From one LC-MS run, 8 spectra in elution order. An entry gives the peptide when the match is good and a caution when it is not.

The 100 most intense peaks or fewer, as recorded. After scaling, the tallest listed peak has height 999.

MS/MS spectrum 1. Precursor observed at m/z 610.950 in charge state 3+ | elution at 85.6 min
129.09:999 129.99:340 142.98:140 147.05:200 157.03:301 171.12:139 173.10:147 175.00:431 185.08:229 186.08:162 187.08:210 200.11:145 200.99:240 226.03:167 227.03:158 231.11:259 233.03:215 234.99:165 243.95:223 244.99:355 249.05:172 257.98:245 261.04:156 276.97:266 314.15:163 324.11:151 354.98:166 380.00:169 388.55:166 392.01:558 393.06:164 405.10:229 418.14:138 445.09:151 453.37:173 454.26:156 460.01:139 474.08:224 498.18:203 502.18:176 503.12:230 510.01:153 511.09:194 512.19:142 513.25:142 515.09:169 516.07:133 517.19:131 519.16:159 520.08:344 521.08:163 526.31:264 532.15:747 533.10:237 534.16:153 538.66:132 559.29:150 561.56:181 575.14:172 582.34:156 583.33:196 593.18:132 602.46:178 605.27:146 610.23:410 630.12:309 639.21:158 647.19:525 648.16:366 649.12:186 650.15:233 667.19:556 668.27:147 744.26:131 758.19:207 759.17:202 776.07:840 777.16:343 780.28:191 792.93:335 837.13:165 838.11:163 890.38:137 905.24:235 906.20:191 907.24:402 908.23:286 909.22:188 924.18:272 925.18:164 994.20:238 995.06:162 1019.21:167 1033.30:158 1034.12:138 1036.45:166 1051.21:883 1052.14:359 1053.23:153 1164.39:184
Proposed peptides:
1. KFEDFLGSMEN(deam)NRDK (prob. 0.60)
2. KFEDFLGSMENN(deam)RDK (prob. 0.30)
3. KFEDFLGSMENNR(cit)DK (prob. 0.05)
The site of the modification is ambiguous.
Protein: Spectrin beta chain, erythrocytic (SPTB, P11277)
Protein's organism: Homo sapiens
What each peak is, assuming the first: y1 = 147.05 | y3 = 418.14 | y4 = 532.15 | y5 = 647.19 | y6 = 776.07 | y7 = 907.24 | y8 = 994.20 | y9 = 1051.21 | y9++ = 526.31 | y10 = 1164.39 | b3 = 405.10 | b4 = 520.08 | b5 = 667.19 | b6 = 780.28 | y2-H2O = 243.95 | y2-NH3 = 244.99 | y4-NH3 = 515.09 | y5-NH3 = 630.12 | y6-H2O = 758.19 | b2-H2O = 257.98 | b4-NH3 = 503.12 | a5 = 639.21 | b11++ or b5-NH3 = 650.15 | y4 iso1 = 533.10 | b5 iso1 = 668.27 | y6 iso1 = 777.16 | y7 iso1 = 908.23 | y8 iso1 = 995.06 | y9 iso1 = 1052.14

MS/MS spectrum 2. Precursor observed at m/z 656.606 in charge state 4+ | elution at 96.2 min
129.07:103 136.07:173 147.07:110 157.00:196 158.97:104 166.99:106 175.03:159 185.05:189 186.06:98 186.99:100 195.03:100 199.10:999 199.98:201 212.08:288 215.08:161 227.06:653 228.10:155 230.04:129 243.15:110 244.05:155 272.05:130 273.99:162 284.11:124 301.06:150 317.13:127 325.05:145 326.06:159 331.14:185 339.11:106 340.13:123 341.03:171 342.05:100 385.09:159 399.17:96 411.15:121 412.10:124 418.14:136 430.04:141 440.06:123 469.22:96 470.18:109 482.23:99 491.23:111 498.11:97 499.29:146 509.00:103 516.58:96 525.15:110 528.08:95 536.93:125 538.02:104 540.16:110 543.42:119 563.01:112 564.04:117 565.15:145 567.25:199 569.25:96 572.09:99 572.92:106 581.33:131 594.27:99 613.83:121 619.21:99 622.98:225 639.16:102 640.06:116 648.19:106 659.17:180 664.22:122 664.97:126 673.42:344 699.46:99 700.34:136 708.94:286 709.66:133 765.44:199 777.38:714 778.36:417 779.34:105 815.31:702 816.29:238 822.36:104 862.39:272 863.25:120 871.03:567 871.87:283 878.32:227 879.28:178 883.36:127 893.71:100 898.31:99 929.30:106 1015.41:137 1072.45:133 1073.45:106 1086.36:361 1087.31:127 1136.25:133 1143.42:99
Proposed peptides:
1. LLLENN(deam)ANPNLATTAGHTPLHIAAR (prob. 0.30)
2. LLLEN(deam)NANPNLATTAGHTPLHIAAR (prob. 0.30)
3. LLLENNAN(deam)PNLATTAGHTPLHIAAR (prob. 0.30)
The site of the modification is ambiguous.
Protein: Ankyrin-1 (ANK1, P16157)
Protein's organism: Homo sapiens
What each peak is, assuming the first: y1 = 175.03 | y3 = 317.13 | y4 = 430.04 | y5 = 567.25 | y7 = 777.38 | y8 = 878.32 | y9 = 1015.41 | y10 = 1072.45 | y11 = 1143.42 | y12++ = 622.98 | y13++ = 673.42 | y14++ = 708.94 | y15++ = 765.44 | y16++ = 822.36 | y17++ = 871.03 | b2 = 227.06 | b3 = 340.13 | b4 = 469.22 | b8 = 883.36 | a2 = 199.10 | y7 iso1 = 778.36 | y10 iso1 = 1073.45

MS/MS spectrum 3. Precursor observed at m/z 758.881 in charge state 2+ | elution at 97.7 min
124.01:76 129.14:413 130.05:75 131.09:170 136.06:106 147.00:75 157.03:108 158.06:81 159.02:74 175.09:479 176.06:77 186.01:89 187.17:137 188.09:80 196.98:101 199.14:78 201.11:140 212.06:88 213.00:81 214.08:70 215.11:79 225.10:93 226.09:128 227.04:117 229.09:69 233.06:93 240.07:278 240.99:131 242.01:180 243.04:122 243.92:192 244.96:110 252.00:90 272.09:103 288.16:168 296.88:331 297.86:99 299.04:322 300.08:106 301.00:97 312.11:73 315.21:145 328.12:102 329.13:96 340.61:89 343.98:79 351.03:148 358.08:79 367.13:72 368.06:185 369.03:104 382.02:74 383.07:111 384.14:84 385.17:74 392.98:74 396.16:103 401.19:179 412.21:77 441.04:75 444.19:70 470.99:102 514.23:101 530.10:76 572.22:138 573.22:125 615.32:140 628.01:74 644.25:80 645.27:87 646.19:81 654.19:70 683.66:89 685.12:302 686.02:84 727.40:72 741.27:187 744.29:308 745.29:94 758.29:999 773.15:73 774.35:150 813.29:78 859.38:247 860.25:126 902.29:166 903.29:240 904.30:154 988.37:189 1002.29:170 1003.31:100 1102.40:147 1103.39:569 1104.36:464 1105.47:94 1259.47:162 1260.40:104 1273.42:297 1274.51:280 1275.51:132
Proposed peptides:
1. EQGVDEN(deam)ETLLLR (prob. 0.98)
Calculated monoisotopic mass: 1515.7417 Da
Protein: Talin-2 (TLN2, Q9Y4G6)
Protein's organism: Homo sapiens
What each peak is: y1 = 175.09 | y2 = 288.16 | y3 = 401.19 | y4 = 514.23 | y5 = 615.32 | y6 = 744.29 | y7 = 859.38 | y8 = 988.37 | y9 = 1103.39 | y11 = 1259.47 | b3 = 315.21 | b7 = 773.15 | b8 = 902.29 | y1-H2O = 157.03 | b2-H2O = 240.07 | b3-H2O = 296.88 | b4-H2O = 396.16 | y6 iso1 = 745.29 | y7 iso1 = 860.25 | y9 iso1 = 1104.36 | y11 iso1 = 1260.40

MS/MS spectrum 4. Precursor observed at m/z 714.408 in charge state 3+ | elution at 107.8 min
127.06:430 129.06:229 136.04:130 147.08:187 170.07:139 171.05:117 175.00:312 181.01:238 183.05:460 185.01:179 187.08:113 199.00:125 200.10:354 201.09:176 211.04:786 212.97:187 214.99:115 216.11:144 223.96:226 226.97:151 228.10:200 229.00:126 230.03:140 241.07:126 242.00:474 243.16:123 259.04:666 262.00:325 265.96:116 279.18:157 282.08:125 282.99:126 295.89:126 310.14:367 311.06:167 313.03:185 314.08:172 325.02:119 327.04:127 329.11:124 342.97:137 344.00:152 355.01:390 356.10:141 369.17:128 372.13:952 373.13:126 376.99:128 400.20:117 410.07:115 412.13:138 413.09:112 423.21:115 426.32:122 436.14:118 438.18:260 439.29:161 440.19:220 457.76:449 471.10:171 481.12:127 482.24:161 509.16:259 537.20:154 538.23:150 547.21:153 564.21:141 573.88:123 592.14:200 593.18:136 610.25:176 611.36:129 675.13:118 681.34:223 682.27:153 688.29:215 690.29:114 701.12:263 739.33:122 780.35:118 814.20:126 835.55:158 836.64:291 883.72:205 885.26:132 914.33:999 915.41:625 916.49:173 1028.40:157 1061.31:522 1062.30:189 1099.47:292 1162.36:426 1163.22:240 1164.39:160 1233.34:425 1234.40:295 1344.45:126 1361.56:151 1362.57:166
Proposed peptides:
1. SK(carb)LVPLVQATFPENAVTKR (prob. 0.55)
2. (carb)-SKLVPLVQATFPENAVTKR (prob. 0.35)
The site of the modification is ambiguous.
Protein: Ankyrin-1 (ANK1, P16157)
Protein's organism: Homo sapiens
What each peak is, assuming the first: y1 = 175.00 | y6 = 688.29 | y8 = 914.33 | y8++ = 457.76 | y9 = 1061.31 | y10 = 1162.36 | y11 = 1233.34 | y12 = 1361.56 | y16++ = 885.26 | b2 = 259.04 | b3 = 372.13 | b4 = 471.10 | b7 = 780.35 | b2-H2O = 241.07 | b2-NH3 = 242.00 | a3 = 344.00 | b3-NH3 or y9+++ = 355.01 | b6 or y12++ = 681.34 | b3 iso1 = 373.13 | y8 iso1 = 915.41 | y9 iso1 = 1062.30 | y10 iso1 = 1163.22 | y11 iso1 = 1234.40

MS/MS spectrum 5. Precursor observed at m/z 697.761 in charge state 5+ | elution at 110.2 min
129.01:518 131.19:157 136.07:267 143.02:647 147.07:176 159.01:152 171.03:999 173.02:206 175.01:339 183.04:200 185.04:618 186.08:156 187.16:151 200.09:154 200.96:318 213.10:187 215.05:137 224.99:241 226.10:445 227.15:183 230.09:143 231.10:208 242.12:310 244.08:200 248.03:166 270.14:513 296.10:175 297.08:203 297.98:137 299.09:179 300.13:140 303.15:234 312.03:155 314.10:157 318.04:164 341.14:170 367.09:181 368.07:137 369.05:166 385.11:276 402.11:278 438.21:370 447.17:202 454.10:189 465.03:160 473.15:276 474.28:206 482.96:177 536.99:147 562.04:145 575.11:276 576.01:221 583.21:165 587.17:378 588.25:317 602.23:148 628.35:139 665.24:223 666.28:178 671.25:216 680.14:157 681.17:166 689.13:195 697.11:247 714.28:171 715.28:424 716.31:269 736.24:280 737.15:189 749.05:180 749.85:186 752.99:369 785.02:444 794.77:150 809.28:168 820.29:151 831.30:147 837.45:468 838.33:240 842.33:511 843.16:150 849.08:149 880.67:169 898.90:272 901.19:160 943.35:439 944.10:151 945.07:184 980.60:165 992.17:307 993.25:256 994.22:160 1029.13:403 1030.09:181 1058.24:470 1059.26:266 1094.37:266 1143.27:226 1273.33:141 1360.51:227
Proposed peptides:
1. VAVIQFSDDPKVEFLLN(deam)AHSSKDEVQNAVQR (prob. 0.95)
Calculated monoisotopic mass: 3483.7634 Da
Protein: Collagen alpha-3(VI) chain (COL6A3, P12111)
Protein's organism: Homo sapiens
What each peak is: y1 = 175.01 | y2 = 303.15 | y3 = 402.11 | y4 = 473.15 | y5 = 587.17 | y6 = 715.28 | y8 = 943.35 | y9 = 1058.24 | y12 = 1360.51 | y14++ = 785.02 | y16++ = 898.90 | y18++ = 1029.13 | y20++ = 1143.27 | y22+++ = 837.45 | y26+++ = 992.17 | b2 = 171.03 | b3 = 270.14 | y3-NH3 = 385.11 | a2 = 143.02 | a3 = 242.12 | y15++ or b8-H2O = 842.33 | y9 iso1 = 1059.26

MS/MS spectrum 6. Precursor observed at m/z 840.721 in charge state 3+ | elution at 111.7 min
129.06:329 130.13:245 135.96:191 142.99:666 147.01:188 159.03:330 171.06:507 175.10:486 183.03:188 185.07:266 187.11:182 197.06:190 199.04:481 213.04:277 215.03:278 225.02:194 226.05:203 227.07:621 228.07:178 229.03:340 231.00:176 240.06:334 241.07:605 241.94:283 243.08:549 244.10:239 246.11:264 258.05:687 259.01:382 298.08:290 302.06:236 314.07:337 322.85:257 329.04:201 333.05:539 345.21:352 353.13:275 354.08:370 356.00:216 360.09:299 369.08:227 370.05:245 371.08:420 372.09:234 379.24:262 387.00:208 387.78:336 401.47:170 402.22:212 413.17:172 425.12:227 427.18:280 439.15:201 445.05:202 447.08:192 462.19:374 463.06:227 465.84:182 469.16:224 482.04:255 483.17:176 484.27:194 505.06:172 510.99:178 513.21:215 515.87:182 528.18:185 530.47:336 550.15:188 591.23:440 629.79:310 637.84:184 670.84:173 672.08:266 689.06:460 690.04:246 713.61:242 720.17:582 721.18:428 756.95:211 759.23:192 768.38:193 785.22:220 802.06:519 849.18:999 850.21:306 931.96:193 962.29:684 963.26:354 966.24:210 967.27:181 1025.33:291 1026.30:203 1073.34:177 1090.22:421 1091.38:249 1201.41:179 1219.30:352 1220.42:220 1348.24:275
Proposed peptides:
1. (carb)-KM(ox)QQNIQELEEQLEEEESAR (prob. 0.60)
2. K(carb)M(ox)QQNIQELEEQLEEEESAR (prob. 0.25)
The site of the modification is ambiguous.
Protein: Myosin-9 (MYH9, P35579)
Protein's organism: Homo sapiens
What each peak is, assuming the first: y1 = 175.10 | y2 = 246.11 | y3 = 333.05 | y4 = 462.19 | y5 = 591.23 | y6 = 720.17 | y7 = 849.18 | y7++ = 425.12 | y8 = 962.29 | y9 = 1090.22 | y10 = 1219.30 | b3 = 447.08 | b5 = 689.06 | b5++ = 345.21 | b6 = 802.06 | b7++ = 465.84 | b8++ = 530.47 | y4-NH3 = 445.05 | y9-NH3 = 1073.34 | b2-NH3 = 302.06 | b5-NH3 = 672.08 | b6-NH3 = 785.22 | b5 iso1 = 690.04 | y7 iso1 = 850.21 | y8 iso1 = 963.26 | y9 iso1 = 1091.38 | y10 iso1 = 1220.42

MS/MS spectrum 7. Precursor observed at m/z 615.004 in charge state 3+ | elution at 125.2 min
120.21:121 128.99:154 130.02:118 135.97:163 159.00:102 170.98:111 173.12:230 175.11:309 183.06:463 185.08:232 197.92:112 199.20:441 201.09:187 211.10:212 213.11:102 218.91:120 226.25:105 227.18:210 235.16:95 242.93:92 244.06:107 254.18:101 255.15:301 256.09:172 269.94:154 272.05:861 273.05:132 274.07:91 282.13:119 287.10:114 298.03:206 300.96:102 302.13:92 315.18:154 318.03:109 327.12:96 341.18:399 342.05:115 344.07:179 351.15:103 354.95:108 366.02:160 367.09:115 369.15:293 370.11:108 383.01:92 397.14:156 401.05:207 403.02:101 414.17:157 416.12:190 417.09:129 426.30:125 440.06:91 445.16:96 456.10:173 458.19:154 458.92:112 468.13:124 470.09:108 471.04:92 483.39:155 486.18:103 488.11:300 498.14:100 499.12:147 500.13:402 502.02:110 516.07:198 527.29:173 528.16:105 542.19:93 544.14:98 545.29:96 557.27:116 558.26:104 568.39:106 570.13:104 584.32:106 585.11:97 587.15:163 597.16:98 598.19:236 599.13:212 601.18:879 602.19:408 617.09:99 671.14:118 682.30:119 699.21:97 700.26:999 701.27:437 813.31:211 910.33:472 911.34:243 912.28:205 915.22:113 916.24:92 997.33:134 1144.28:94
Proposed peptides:
1. LLGN(deam)QATFSPIVTVEPR (prob. 0.70)
2. LLGNQ(deam)ATFSPIVTVEPR (prob. 0.25)
The site of the modification is ambiguous.
Protein: Ankyrin-1 (ANK1, P16157)
Protein's organism: Homo sapiens
What each peak is, assuming the first: y1 = 175.11 | y2 = 272.05 | y3 = 401.05 | y4 = 500.13 | y5 = 601.18 | y6 = 700.26 | y7 = 813.31 | y8 = 910.33 | b6 = 598.19 | b7 = 699.21 | y9++ or a5 = 499.12 | y6-H2O or b7-NH3 = 682.30 | y5 iso1 = 602.19 | y6 iso1 = 701.27 | y8 iso1 = 911.34

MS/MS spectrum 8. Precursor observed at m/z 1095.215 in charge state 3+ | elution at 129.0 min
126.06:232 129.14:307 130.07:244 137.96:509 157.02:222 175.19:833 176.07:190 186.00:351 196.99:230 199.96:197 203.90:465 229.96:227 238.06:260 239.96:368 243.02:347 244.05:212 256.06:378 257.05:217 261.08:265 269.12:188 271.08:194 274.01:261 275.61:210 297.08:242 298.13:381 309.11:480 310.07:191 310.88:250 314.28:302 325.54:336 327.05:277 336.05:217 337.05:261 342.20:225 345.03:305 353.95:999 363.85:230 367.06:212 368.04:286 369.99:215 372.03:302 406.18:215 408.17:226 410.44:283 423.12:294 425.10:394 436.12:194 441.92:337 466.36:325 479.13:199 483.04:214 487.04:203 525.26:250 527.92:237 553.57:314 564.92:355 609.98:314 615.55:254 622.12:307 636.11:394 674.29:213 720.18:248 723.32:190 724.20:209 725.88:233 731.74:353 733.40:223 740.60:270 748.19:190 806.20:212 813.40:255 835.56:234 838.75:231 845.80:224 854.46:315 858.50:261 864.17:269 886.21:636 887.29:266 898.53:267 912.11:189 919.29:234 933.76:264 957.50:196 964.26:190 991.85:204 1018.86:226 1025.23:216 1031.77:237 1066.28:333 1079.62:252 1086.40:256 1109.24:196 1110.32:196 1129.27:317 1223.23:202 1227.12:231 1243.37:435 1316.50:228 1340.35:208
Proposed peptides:
1. QQNAQGGFSSTQDTVVALHALSRYGAATFTR with an M+1 precursor (prob. 0.85)
Calculated monoisotopic mass: 3281.6178 Da
Protein: Pregnancy zone protein (PZP, P20742)
Protein's organism: Homo sapiens
What each peak is: y1 = 175.19 | y3 = 423.12 | y5++ = 298.13 | y7 = 723.32 | y8 = 886.21 | y10 = 1129.27 | b4 = 441.92 | y13++ or b14++ = 725.88 | y19++ or y9-NH3 = 1025.23 | y8 iso1 = 887.29

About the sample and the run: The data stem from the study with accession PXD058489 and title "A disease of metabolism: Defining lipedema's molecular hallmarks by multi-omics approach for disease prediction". Source organism: Homo sapiens. Sample details: run type: fraction series; material: subcutaneous adipose tissue; fraction: gel slice 1. Digested with trypsin. Acquired on Orbitrap Fusion Lumos. Expect fragment mass errors of up to 0.5 m/z.